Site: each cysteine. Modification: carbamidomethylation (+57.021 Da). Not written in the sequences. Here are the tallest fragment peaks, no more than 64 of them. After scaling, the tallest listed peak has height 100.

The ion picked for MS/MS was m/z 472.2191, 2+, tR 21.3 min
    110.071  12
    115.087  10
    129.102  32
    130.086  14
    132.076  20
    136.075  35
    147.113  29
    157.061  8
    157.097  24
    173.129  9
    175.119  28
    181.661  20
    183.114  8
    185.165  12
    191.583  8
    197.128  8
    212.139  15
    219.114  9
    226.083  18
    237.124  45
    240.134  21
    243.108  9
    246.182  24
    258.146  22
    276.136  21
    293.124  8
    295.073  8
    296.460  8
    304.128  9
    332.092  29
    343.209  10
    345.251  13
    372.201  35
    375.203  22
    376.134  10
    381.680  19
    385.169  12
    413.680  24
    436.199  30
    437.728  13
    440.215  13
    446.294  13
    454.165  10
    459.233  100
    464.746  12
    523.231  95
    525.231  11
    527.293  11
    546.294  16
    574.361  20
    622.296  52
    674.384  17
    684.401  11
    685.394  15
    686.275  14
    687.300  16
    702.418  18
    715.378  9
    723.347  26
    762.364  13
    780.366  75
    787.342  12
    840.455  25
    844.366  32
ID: VGTYSGGM[+15.9949]R, near certain
Theoretical neutral mass: 942.4229 Da
Precursor error: +0.8 ppm
Share of listed intensity explained: 49%
Cleavages seen: 6 of 8
Source protein: Doxorubicin resistance ATP-binding protein DrrA (drrA, P9WQL9)
Precursor neutral mass: 942.424 Da
Interpreted peaks:
y1: 175.119
y4: 436.199
y5: 523.231
y7: 787.342
y8: 844.366
b2: 157.097
b3: 258.146
y4-64: 372.201
y5-64: 459.233
y6-64: 622.296
y7-64: 723.347
y7-18(2+): 385.169
y8-64: 780.366
y8-18(2+): 413.680
b3-18: 240.134
a2: 129.102
imm(Y): 136.075

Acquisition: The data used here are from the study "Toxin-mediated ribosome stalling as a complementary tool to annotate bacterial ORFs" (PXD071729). Sample species: Mycobacterium tuberculosis H37Rv. The protein sample was treated with trypsin for digestion. MS/MS acquired on Orbitrap Eclipse.